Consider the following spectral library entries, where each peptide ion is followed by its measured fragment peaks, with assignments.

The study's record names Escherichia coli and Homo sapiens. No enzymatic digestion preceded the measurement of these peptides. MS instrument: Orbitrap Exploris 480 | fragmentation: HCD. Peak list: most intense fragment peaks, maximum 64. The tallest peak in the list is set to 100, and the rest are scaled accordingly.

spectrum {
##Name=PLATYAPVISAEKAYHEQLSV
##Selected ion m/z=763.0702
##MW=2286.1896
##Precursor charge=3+
m/z	intensité	attribution
110.07	6	immonium H
120.08	5
129.10	12
136.08	12	immonium Y
169.13	9	int(PV-28)
183.15	100	a2
197.13	13	int(PV)
201.12	5	int(IS)
205.12	9	y2
211.14	51	b2
237.12	4	int(TY-28)
242.15	5	int(QL)
265.12	6	int(TY)
268.17	6	int(APV)
282.18	26	b3
284.16	4
310.21	6	int(PVI)
318.14	18	int(ATY-18)
336.16	13	int(ATY)
357.70	4
365.22	8	b4-18
383.23	9	b4
407.19	9	int(ATYA)
518.30	4	a5
528.28	4	b5-18
546.29	5	b5
599.32	7	b6-18
617.33	18	b6
657.34	6
677.34	10
712.36	8	y6
733.89	8
769.40	4
777.40	4
796.45	4
813.45	12	b8
827.44	5
835.94	16	y15^2
871.45	10	y16^2
875.42	4	y7
880.44	7
880.94	8
936.98	5
946.46	6	y8
953.49	4
1003.52	5	y18^2
1030.54	5
1039.05	7
1039.53	9
1044.48	6
1074.56	6	y9
1096.58	6
1157.56	11
1203.60	6	y10
1225.62	6
1244.60	4
1270.65	4
1274.64	6	y11
1353.68	7
1361.67	20	y12
1466.77	6
1474.75	9	y13
1670.88	17	y15
1672.85	7
}
How sure: almost certain, 99%

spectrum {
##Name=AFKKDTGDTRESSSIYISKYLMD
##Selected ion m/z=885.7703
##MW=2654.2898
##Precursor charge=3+
m/z	intensité	attribution
110.07	7
120.08	10	immonium F
129.10	100
136.08	22	immonium Y
191.12	12	a2
200.14	9
216.13	19	int(SK)
227.10	8
228.14	5
245.13	5	int(LM)
249.16	9	int(IY-28)
257.20	7	int(KK)
265.09	15	y2
276.17	6	int(FK)
277.15	9	int(IY)
340.19	5
492.28	6	int(YISK)
590.33	6	b5
623.32	6
645.32	4
669.33	6	y5
708.36	4
751.05	4
754.05	8
755.87	5	b14^2
756.36	14	y6
760.05	9
765.41	4
788.41	5
797.75	8
803.40	5	b15-18^2
812.40	16	b15^2
813.08	5
816.43	5
832.43	4
841.43	7
841.75	4
845.42	5	b8-18
863.43	19	b8
869.43	6
876.98	4
877.46	5
880.12	5
880.44	9
881.47	5
893.45	4
893.94	30	b16^2
896.94	11	y15^2
902.43	4
936.48	5
950.48	26	b17^2
957.48	4
984.98	5	b18-18^2
994.00	16	b18^2
1002.50	7
1023.52	6
1024.54	6
1032.51	5	y8
1033.50	8	y18^2
1037.53	4
1058.04	7	b19^2
1091.01	9	y19^2
1139.59	5	b20^2
1155.06	9	y20^2
}
How sure: almost certain, 99%